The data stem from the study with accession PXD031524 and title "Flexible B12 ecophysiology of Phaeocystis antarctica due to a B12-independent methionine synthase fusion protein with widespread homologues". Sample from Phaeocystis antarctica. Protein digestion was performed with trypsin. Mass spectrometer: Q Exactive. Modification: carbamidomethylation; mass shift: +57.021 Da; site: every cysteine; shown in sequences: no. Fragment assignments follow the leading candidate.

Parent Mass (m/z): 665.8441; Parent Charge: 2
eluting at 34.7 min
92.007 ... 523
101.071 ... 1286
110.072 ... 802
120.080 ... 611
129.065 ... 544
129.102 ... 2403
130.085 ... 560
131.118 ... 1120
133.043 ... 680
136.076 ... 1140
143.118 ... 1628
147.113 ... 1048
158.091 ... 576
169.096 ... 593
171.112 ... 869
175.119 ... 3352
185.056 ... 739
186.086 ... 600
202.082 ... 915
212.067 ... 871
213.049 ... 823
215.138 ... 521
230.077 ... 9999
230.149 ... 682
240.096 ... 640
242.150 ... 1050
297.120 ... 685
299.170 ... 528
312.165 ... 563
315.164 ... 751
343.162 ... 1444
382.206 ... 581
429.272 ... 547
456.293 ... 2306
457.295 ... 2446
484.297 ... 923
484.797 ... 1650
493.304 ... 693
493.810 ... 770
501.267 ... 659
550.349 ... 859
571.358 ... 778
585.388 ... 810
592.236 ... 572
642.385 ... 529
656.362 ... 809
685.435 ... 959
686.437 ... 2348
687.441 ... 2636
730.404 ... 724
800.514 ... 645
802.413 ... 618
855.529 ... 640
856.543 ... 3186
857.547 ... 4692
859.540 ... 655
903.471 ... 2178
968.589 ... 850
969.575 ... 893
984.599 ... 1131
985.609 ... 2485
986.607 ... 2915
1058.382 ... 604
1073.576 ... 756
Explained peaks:
m/z 175.119: y1
m/z 456.293: y4-H2O
m/z 903.471: y8
m/z 101.071: imm. Q
m/z 571.358: y5
m/z 1073.576: y10
m/z 297.120: b3-H2O
m/z 133.043: imm. C(cam)
m/z 240.096: b2-H2O
m/z 802.413: y7
m/z 158.091: y1-NH3
m/z 642.385: y6
First choice: EQGITCAPVTVR (prob. 99%)
Precursor mass error: +1.9 ppm
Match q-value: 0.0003
Neutral mass: 1329.674 Da
Residues the ladder does not order: E1-Q2, G3-I4, P8-V11